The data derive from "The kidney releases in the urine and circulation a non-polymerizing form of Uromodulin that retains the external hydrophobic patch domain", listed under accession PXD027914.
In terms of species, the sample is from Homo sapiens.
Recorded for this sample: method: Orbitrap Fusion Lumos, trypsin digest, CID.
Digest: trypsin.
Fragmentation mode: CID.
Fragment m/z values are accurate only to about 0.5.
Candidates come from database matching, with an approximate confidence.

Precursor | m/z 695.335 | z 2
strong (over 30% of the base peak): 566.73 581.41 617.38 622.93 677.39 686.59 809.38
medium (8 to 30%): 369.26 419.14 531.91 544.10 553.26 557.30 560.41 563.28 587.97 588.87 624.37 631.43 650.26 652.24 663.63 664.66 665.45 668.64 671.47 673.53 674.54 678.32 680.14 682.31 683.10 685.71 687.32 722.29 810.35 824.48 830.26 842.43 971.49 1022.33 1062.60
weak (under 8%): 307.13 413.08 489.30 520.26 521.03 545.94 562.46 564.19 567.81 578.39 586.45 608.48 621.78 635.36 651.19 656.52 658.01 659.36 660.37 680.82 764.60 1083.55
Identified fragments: {"307.13": "y2 +C(cam)K", "665.45": "y5 +VC(cam)V", "722.29": "y6 +G", "809.38": "y7 +S", "1062.60": "y10 +PGV", "531.91": "y10++", "560.41": "y11++ +G", "624.37": "y13++ +AG", "581.41": "b8", "824.48": "b11 +SGV", "1083.55": "b13 +C(cam)V", "563.28": "b8-H2O", "686.59": "p-H2O++", "564.19": "b8-H2O 13C", "810.35": "y7 13C"}
Candidate: AAAGGPGVSGVC(cam)VC(cam)K (confidence 99%)
Modifications: carbamidomethylation on C12 and carbamidomethylation on C14 | Formula: C56H96N18O19S2 | Bonds covered: 8 of 14 | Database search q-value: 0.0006 | Source protein: Insulin-like growth factor-binding protein 7 (IGFBP7, Q16270) | Location: 100-114 | Precursor neutral mass: 1388.655 Da | Cleavage: one end was not made by the enzyme | Residues whose order the peaks leave open: A3-G4, P6-V8, C12-V13, C14-K15